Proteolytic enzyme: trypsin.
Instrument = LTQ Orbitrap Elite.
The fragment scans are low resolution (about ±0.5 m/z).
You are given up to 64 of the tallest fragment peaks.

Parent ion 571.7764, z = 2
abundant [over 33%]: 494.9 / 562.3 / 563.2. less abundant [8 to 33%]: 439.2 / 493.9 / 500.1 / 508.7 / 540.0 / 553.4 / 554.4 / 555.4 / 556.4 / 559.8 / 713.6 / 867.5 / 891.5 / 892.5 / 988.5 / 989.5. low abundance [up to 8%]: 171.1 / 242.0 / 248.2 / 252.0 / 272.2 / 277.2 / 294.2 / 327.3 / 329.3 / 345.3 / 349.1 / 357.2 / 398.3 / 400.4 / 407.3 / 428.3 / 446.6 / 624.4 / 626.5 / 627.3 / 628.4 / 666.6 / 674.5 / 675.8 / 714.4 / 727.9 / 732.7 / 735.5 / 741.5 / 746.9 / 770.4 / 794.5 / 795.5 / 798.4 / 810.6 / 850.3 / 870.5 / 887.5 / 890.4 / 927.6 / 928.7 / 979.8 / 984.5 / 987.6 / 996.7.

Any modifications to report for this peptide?
Yes: a heavy SILAC label on R11.

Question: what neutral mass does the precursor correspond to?
First m/z − 1.00728, then × 2: 1141.538 Da.

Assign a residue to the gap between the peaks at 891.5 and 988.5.
The difference is 97.0, which corresponds to proline (P), residue mass 97.1.

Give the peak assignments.
794.5 y7 | 891.5 y8 | 988.5 y9 | 494.9 y9++ | 252.0 b3 | 562.3 p-H2O++ | 795.5 y7 isotope | 989.5 y9 isotope

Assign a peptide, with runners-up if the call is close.
GPPPPPGDENR(+10)
Reliability: good
Not ruled out: none found

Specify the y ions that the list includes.
y7, y8 and y9.

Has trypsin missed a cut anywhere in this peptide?
Missed cleavages: none.

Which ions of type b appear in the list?
b3.